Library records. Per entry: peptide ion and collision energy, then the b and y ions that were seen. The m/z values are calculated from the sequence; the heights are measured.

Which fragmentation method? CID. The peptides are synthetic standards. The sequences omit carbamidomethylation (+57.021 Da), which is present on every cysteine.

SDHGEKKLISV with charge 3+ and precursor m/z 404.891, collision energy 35
(118.086,4)[y1] (199.077,2)[b4^2+] (203.066,5)[b2] (205.118,14)[y2]
(318.202,3)[y3] (327.646,4)[b6^2+] (340.125,4)[b3] (344.242,8)[y6^2+]
(391.693,2)[b7^2+] (397.147,1)[b4] (431.286,1)[y4] (437.274,6)[y8^2+]
(448.235,7)[b8^2+] (504.777,44)[b9^2+] (505.803,40)[y9^2+] (526.189,10)[b5]
(548.293,100)[b10^2+] (559.381,8)[y5] (563.317,7)[y10^2+] (654.284,1)[b6]

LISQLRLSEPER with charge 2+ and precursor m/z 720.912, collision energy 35
(227.175,4)[b2] (314.207,3)[b3] (356.229,1)[b6^2+] (365.690,1)[y6^2+]
(401.214,56)[y3] (442.266,3)[b4] (456.287,2)[b8^2+] (500.283,3)[y8^2+]
(530.257,4)[y4] (555.350,3)[b5] (564.312,4)[y9^2+] (569.335,2)[b10^2+]
(607.828,3)[y10^2+] (617.289,15)[y5] (633.856,1)[b11^2+] (664.370,8)[y11^2+]
(711.451,46)[b6] (730.373,14)[y6] (824.535,4)[b7] (911.567,9)[b8]
(1040.610,100)[b9] (1137.663,2)[b10] (1266.705,34)[b11]

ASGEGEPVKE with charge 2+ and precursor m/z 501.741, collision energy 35
(148.060,11)[y1] (159.076,9)[b2] (216.098,2)[b3] (276.155,37)[y2]
(345.140,17)[b4] (375.224,13)[y3] (394.195,3)[y7^2+] (402.162,5)[b5]
(422.706,22)[y8^2+] (428.214,22)[b9^2+] (466.222,30)[y9^2+] (472.277,100)[y4]
(531.205,34)[b6] (601.319,10)[y5] (628.257,9)[b7] (658.341,52)[y6]
(727.326,69)[b8] (787.383,7)[y7] (844.405,54)[y8] (855.421,46)[b9]
(931.437,4)[y9]

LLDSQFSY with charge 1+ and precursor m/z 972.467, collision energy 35
(342.202,5)[b3] (416.182,5)[y3] (429.234,7)[b4] (544.240,8)[y4]
(557.293,38)[b5] (631.272,8)[y5] (704.361,100)[b6] (746.299,12)[y6]
(791.393,86)[b7] (859.383,2)[y7]

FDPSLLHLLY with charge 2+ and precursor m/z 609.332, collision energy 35
(182.081,5)[y1] (263.103,9)[b2] (295.165,3)[y2] (360.155,2)[b3]
(408.249,1)[y3] (462.253,3)[b8^2+] (478.284,100)[y8^2+] (518.795,37)[b9^2+]
(535.798,1)[y9^2+] (545.308,12)[y4] (560.271,4)[b5] (658.392,4)[y5]
(673.356,10)[b6] (810.414,2)[b7] (858.508,2)[y7] (923.499,4)[b8]
(955.561,24)[y8] (1036.583,17)[b9]

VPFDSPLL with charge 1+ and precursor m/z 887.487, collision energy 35
(342.239,19)[y3] (344.197,6)[b3] (429.271,31)[y4] (459.224,32)[b4]
(544.298,25)[y5] (546.256,100)[b5] (643.309,8)[b6] (691.366,7)[y6]
(756.393,71)[b7] (788.419,60)[y7]

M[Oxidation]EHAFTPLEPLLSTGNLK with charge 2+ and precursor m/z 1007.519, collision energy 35
(414.144,6)[b3] (431.261,2)[y4] (485.181,9)[b4] (532.309,4)[y5]
(585.268,1)[b10^2+] (619.341,10)[y6] (632.250,14)[b5] (641.810,3)[b11^2+]
(698.352,2)[b12^2+] (732.425,8)[y7] (733.297,22)[b6] (820.903,1)[b15^2+]
(845.509,1)[y8] (869.480,23)[y16^2+] (934.002,3)[y17^2+] (934.467,8)[b17^2+]
(942.562,33)[y9] (943.434,9)[b8] (1071.604,8)[y10] (1072.477,22)[b9]
(1184.688,2)[y11] (1281.741,100)[y12] (1282.614,8)[b11] (1382.789,45)[y13]
(1395.698,11)[b12] (1482.730,2)[b13] (1529.857,27)[y14] (1583.777,2)[b14]
(1600.895,13)[y15] (1737.953,1)[y16] (1754.842,1)[b16] (1867.926,1)[b17]

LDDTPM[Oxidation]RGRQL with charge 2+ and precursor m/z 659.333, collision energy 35
(487.764,86)[y8^2+] (529.756,9)[b9^2+] (545.277,100)[y9^2+] (593.785,5)[b10^2+]
(602.791,27)[y10^2+] (629.384,9)[y5]

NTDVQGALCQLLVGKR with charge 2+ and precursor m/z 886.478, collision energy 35
(303.214,2)[y2] (331.125,8)[b3] (360.235,28)[y3] (430.193,6)[b4]
(459.304,21)[y4] (543.826,1)[y9^2+] (558.252,4)[b5] (572.388,25)[y5]
(579.345,2)[y10^2+] (607.856,7)[y11^2+] (615.273,4)[b6] (671.885,18)[y12^2+]
(685.472,17)[y6] (686.310,8)[b7] (721.419,70)[y13^2+] (778.932,30)[y14^2+]
(799.394,10)[b8] (813.531,19)[y7] (829.456,12)[y15^2+] (959.425,4)[b9]
(973.561,56)[y8] (1086.645,55)[y9] (1087.484,14)[b10] (1157.682,22)[y10]
(1200.568,8)[b11] (1214.704,100)[y11] (1313.652,8)[b12] (1342.762,48)[y12]
(1412.720,12)[b13] (1441.831,4)[y13] (1469.742,2)[b14] (1556.858,4)[y14]
(1597.837,4)[b15]

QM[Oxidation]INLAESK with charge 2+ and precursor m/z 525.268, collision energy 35
(217.616,7)[y4^2+] (234.145,40)[y2] (276.101,7)[b2] (363.187,38)[y3]
(387.721,4)[y7^2+] (389.185,3)[b3] (434.225,100)[y4] (461.239,4)[y8^2+]
(503.228,2)[b4] (547.309,37)[y5] (661.352,62)[y6] (687.349,4)[b6]
(774.436,43)[y7] (816.392,11)[b7] (903.424,1)[b8] (921.471,2)[y8]

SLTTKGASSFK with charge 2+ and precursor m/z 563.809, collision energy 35
(201.123,9)[b2] (294.181,4)[y2] (294.671,3)[b6^2+] (302.171,5)[b3]
(362.703,7)[y7^2+] (381.213,5)[y3] (403.219,2)[b4] (413.227,8)[y8^2+]
(463.751,100)[y9^2+] (468.245,9)[y4] (520.293,7)[y10^2+] (531.314,8)[b5]
(539.282,7)[y5] (588.335,3)[b6] (596.304,69)[y6] (659.372,4)[b7]
(724.399,24)[y7] (746.404,2)[b8] (825.446,26)[y8] (833.436,3)[b9]
(926.494,38)[y9] (980.505,7)[b10]